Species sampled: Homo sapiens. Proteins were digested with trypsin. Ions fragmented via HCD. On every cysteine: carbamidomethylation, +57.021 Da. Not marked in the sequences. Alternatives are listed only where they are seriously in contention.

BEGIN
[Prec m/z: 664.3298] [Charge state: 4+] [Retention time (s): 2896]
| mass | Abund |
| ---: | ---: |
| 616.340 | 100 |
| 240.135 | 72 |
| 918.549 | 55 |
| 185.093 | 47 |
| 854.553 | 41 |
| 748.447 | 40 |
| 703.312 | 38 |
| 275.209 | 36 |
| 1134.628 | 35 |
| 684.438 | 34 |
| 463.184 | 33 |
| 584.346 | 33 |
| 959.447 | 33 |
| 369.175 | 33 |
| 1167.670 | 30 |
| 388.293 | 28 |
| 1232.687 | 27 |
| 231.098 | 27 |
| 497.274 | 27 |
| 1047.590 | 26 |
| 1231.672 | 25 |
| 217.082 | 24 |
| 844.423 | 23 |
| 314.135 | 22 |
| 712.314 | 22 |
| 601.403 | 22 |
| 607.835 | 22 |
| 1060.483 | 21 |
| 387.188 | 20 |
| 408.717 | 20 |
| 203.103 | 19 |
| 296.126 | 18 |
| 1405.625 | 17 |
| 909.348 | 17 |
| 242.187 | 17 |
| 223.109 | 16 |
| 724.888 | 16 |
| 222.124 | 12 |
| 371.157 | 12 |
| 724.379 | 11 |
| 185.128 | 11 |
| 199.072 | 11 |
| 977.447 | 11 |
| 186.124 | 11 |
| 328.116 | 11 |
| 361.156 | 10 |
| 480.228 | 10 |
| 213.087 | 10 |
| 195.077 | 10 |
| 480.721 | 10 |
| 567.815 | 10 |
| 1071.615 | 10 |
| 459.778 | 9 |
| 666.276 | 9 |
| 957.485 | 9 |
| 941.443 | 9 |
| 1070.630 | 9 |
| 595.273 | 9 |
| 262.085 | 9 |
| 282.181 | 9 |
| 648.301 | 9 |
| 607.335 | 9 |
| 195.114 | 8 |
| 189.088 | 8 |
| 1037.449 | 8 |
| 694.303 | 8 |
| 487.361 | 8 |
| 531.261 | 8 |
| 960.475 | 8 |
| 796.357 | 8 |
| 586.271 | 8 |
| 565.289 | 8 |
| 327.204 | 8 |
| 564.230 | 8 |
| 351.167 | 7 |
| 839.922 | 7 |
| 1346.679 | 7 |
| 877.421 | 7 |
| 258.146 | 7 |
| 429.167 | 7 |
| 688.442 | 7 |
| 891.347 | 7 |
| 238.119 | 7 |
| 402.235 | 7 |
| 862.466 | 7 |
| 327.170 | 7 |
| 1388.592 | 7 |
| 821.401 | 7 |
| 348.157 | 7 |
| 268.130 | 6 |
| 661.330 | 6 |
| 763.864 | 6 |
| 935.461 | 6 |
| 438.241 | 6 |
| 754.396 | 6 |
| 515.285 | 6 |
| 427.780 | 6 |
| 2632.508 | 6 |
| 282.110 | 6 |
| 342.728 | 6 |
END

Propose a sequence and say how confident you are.
1) EKEKPSYDTETDPSEGLM[+15.9949]NVLKK, probability 0.99

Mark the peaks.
{"185.093": "b(3)-H2O^2+", "189.088": "DT-CO internal", "199.072": "DT-H2O internal", "203.103": "TE-CO internal", "213.087": "DP internal", "217.082": "DT internal", "231.098": "TE internal", "240.135": "b(2)-H2O", "242.187": "LK internal", "258.146": "b(2)", "262.085": "M[+15.9949]N internal", "275.209": "y(2)", "296.126": "TDP-H2O internal", "314.135": "TDP internal", "327.204": "NVL internal", "348.157": "PSY internal", "361.156": "M[+15.9949]NV internal", "369.175": "b(3)-H2O", "371.157": "PSEG internal", "387.188": "b(3)", "388.293": "y(3)", "427.780": "y(8)-CH4SO^2+", "459.778": "y(8)^2+", "463.184": "PSYD internal", "480.228": "b(8)-H2O^2+", "480.721": "b(8)-NH3^2+", "487.361": "y(4)", "497.274": "b(4)-H2O", "515.285": "b(4)", "564.230": "PSYDT internal", "567.815": "y(10)^2+", "584.346": "y(11)-CH4SO^2+", "595.273": "b(10)-H2O^2+", "601.403": "y(5)", "607.335": "y(11)-H2O^2+", "607.835": "y(11)-NH3^2+", "616.340": "y(11)^2+", "684.438": "y(6)-CH4SO", "703.312": "b(12)-H2O^2+", "712.314": "b(12)^2+", "724.379": "y(13)^2+", "748.447": "y(6)", "844.423": "b(7)-H2O", "854.553": "y(8)-CH4SO", "918.549": "y(8)", "959.447": "b(8)-H2O", "977.447": "b(8)", "1047.590": "y(9)", "1060.483": "b(9)-H2O", "1070.630": "y(10)-CH4SO", "1134.628": "y(10)", "1167.670": "y(11)-CH4SO", "1231.672": "y(11)", "1346.679": "y(12)", "1405.625": "b(12)-H2O"}